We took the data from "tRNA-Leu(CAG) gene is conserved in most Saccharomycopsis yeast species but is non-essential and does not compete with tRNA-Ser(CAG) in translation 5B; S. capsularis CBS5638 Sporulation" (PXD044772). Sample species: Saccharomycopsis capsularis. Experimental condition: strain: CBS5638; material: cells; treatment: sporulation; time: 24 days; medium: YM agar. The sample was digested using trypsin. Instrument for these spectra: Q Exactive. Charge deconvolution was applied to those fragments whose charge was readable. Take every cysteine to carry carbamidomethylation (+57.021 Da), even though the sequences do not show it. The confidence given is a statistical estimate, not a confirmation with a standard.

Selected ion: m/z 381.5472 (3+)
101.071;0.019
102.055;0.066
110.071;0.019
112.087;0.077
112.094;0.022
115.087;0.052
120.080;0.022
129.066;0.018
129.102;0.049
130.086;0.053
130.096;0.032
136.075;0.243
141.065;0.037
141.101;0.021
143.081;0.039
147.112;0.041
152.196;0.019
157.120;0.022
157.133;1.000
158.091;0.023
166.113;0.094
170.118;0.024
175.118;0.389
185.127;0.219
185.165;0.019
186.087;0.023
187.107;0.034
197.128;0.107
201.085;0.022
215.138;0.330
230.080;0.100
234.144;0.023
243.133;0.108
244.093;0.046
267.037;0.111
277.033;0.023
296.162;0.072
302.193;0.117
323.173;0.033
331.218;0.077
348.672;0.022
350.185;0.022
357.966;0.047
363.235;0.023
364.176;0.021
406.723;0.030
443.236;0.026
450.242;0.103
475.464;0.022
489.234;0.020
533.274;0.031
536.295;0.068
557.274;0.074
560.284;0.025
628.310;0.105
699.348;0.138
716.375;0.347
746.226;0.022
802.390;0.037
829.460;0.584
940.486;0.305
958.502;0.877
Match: ALELAANERR
Conf.: 99%
Chemical formula: C47H83N17O16
Matched intensity: 77%
Protein match: Lipid-binding protein (DASC09_013650, A0AAV5QI27)
Precursor neutral mass: 1141.620 Da
Order not shown by the fragments: A6-E8
Annotated peaks:
E immonium: 102.06
R-NH3 immonium: 112.09
int(AA-CO): 115.09
int(AA): 143.08
a2: 157.13
y1-NH3: 158.09
y2++: 166.11
y1: 175.12
b2: 185.13
int(AN): 186.09
int(LE-CO): 215.14
int(LE): 243.13
int(NE): 244.09
b3-H2O: 296.16
y5++: 323.17
y2: 331.22
y7-NH3++: 406.72
y3-NH3: 443.24
y9++: 536.30
y4-NH3: 557.27
y5-NH3: 628.31
y6-NH3: 699.35
y6: 716.38
y7: 829.46
y8-H2O: 940.49
y8: 958.50